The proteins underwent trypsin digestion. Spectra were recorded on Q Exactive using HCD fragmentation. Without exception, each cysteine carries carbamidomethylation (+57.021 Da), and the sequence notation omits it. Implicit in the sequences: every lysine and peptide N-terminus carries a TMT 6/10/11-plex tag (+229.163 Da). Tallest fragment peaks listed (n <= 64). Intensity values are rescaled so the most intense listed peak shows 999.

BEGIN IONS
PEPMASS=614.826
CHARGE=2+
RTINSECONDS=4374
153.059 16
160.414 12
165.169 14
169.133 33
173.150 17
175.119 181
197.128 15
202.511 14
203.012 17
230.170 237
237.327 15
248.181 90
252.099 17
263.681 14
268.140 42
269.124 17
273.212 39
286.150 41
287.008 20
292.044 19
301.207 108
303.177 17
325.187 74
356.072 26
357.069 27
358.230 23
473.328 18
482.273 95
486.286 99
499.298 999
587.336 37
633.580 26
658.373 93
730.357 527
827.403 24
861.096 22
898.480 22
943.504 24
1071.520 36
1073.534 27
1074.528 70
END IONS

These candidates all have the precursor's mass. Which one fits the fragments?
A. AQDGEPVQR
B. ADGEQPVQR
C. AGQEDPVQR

C, namely AGQEDPVQR. The number of matched b and y ions is 6 for A, 6 for B and 8 for C.

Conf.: near certain, 99%
Assignments: 499.30 y4+ | 730.36 b5+ | 230.17 intact tag | 175.12 y1+ | 301.21 b1+ | 486.29 b3+ | 482.27 y4-NH3+ | 325.19 int PVQ | 286.15 y2-NH3+ | 273.21 a1+ | 169.13 int PV-CO | 827.40 b6+ | 358.23 b2+ | 303.18 y2+ | 197.13 int PV